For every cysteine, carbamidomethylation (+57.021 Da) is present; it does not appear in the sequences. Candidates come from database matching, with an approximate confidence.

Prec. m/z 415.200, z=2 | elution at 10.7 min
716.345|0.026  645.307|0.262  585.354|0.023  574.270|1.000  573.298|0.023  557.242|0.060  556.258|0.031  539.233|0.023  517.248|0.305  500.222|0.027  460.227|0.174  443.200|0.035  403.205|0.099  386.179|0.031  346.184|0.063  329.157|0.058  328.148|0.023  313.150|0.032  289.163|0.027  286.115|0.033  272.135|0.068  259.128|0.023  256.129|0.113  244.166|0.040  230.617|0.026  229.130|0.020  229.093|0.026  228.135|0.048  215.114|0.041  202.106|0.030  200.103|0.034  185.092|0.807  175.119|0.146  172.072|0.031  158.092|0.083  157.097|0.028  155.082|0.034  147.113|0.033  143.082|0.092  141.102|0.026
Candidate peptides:
1. [+42.0106]-AAAGGGGGGGR, probability 99%
Chemical formula: C31H52N14O13
Calculated monoisotopic mass: 828.3838 Da
Bond coverage: 9 of 10
Protein's organism: Homo sapiens
Order not shown by the fragments: none
What each peak is:
716.345|0.026[y10]  645.307|0.262[y9]  585.354|0.023[none]  574.270|1.000[y8]  573.298|0.023[none]  557.242|0.060[y8-NH3]  556.258|0.031[none]  539.233|0.023[none]  517.248|0.305[y7]  500.222|0.027[y7-NH3]  460.227|0.174[y6]  443.200|0.035[y6-NH3]  403.205|0.099[y5]  386.179|0.031[y5-NH3]  346.184|0.063[y4]  329.157|0.058[y4-NH3]  328.148|0.023[none]  313.150|0.032[b4]  289.163|0.027[y3]  286.115|0.033[none]  272.135|0.068[y3-NH3]  259.128|0.023[y7++]  256.129|0.113[b3]  244.166|0.040[none]  230.617|0.026[y6++]  229.130|0.020[none]  229.093|0.026[GGGG internal]  228.135|0.048[a3]  215.114|0.041[y2-NH3]  202.106|0.030[y5++]  200.103|0.034[AAG internal]  185.092|0.807[b2]  175.119|0.146[y1]  172.072|0.031[GGG internal]  158.092|0.083[y1-NH3]  157.097|0.028[a2]  155.082|0.034[none]  147.113|0.033[none]  143.082|0.092[AA internal]  141.102|0.026[none]

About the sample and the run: Organism of origin: Homo sapiens. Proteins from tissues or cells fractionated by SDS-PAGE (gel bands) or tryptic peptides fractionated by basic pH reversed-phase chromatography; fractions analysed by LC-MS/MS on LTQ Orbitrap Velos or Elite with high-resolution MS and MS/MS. Recorded for this sample: clinical group: histologically normal; time: fetal; material: gut; extract: SDS-PAGE gel protein fractionation; method: gel fractionation, LTQ Orbitrap Velos; fraction: 12. Acquired with HCD fragmentation.